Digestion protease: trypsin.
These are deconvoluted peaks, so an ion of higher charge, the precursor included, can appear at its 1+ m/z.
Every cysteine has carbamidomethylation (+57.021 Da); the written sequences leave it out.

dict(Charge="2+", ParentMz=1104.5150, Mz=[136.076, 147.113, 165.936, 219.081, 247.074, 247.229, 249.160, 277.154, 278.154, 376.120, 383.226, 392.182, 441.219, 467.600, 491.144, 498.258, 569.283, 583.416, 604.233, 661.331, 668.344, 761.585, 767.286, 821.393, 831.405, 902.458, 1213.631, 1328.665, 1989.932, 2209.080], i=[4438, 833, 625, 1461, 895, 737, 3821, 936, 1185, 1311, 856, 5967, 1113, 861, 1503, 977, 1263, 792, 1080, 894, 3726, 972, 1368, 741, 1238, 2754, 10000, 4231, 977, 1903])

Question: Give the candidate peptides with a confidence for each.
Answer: YLDMEDIDPTLAYVQYMK
Estimated probability: 99%

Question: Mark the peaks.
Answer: 147.113 [y1 +K] | 278.154 [y2 +M] | 441.219 [y3 +Y] | 569.283 [y4 +Q] | 668.344 [y5 +V] | 831.405 [y6 +Y] | 902.458 [y7 +A] | 1213.631 [y10 +PTL] | 1328.665 [y11 +D] | 277.154 [b2 +YL] | 392.182 [b3 +D] | 767.286 [b6 +MED] | 249.160 [a2] | 219.081 [int. DM-CO] | 247.074 [int. DM] | 376.120 [int. DME] | 491.144 [int. DMED] | 136.076 [imm(Y)]

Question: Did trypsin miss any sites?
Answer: Zero missed sites.

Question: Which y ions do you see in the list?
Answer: y1, y2, y3, y4, y5, y6, y7, y10 and y11.

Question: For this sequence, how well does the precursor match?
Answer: Theoretical m/z = 1104.5156, thus error = -0.5 ppm.